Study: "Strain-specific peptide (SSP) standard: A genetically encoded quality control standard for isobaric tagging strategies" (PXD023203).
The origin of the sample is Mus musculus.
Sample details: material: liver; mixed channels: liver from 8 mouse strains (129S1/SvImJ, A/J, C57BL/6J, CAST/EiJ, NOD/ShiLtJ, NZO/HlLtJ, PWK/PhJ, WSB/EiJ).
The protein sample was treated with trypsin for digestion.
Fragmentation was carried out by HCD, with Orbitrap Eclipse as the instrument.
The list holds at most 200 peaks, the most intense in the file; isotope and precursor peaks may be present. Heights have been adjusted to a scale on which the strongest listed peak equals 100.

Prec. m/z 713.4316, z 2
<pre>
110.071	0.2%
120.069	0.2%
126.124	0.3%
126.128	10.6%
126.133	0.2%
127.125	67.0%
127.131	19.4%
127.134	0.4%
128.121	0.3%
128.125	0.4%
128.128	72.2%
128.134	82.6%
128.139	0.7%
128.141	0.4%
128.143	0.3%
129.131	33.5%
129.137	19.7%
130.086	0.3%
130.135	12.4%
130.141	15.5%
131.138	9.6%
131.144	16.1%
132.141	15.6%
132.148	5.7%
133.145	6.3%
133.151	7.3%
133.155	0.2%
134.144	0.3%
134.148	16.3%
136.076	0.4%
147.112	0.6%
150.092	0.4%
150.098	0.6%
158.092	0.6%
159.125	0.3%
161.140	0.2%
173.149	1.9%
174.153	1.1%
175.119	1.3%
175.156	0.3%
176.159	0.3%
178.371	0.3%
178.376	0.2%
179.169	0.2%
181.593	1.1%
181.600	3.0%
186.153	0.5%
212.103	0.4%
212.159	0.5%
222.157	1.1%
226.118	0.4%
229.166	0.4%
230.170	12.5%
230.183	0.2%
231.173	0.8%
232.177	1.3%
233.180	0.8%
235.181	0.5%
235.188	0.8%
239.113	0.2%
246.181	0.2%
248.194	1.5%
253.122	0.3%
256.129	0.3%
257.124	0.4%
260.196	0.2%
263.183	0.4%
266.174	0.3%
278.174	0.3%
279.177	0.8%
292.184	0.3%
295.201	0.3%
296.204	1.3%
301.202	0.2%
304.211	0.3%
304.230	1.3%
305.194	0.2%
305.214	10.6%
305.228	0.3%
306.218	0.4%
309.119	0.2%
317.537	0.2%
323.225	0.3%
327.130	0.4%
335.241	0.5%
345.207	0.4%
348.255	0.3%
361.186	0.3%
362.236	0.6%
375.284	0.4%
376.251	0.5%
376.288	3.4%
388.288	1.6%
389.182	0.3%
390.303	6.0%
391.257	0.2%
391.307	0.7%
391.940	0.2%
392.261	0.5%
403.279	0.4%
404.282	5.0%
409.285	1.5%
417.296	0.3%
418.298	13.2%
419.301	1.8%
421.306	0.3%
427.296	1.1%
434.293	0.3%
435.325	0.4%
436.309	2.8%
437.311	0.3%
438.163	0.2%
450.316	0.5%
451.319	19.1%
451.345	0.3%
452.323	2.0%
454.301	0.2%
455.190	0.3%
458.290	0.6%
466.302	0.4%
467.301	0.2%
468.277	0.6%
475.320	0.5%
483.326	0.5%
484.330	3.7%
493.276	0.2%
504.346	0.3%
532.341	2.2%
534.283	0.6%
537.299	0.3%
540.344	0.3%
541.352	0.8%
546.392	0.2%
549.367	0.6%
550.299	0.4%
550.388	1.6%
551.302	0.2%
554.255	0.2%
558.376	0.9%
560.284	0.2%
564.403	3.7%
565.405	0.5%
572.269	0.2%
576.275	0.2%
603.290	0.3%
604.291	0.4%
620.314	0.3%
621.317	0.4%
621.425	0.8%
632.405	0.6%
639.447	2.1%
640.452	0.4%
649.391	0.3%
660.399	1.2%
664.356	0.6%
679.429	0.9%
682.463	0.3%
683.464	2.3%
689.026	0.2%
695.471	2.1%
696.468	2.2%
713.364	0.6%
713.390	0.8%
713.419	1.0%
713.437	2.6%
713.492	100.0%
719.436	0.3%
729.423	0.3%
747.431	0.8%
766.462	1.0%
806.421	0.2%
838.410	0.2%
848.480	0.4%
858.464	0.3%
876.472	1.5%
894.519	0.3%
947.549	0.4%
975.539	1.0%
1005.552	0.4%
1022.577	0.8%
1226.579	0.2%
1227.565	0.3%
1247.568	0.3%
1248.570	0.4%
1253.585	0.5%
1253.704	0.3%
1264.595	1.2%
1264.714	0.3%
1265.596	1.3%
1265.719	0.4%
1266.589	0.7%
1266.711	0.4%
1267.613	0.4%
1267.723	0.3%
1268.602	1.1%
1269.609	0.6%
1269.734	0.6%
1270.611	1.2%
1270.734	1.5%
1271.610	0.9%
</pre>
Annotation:
126.124,tag reporter
126.128,tag reporter
126.133,tag reporter
127.125,tag reporter
127.131,tag reporter
127.134,tag reporter
128.125,tag reporter
128.128,tag reporter
128.134,tag reporter
128.139,tag reporter
128.141,tag reporter
129.131,tag reporter
129.137,tag reporter
130.135,tag reporter
130.141,tag reporter
131.138,tag reporter
131.144,tag reporter
132.141,tag reporter
132.148,tag reporter
133.145,tag reporter
133.151,tag reporter
133.155,tag reporter
134.144,tag reporter
134.148,tag reporter
305.214,whole tag
306.218,whole tag 13C
376.288,a1
404.282,b1
434.293,y1-NH3
451.319,y1
452.323,y1 13C
504.346,a2
532.341,b2
550.388,y2
632.405,a3
660.399,b3
679.429,y3
713.437,parent 2+
719.436,a4
729.423,b4-H2O
747.431,b4
766.462,y4
848.480,a5
858.464,b5-H2O
876.472,b5
894.519,y5
947.549,a6
975.539,b6
1005.552,y6-NH3
1022.577,y6
Proposed sequence: [+304.2071]-VQQSEVK[+304.2071]
Probability: 99%
PTMs: a TMTpro tag on the N-terminus and a TMTpro tag on K7 | Explained intensity: 68% | Cleavages seen: 6 of 6 | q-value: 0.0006 | Source protein: Perilipin-2 (Plin2, P43883) | Protein positions: 417-423 | Protein's organism: Mus musculus | Precursor neutral mass: 1424.849 Da | Residues the ladder does not order: none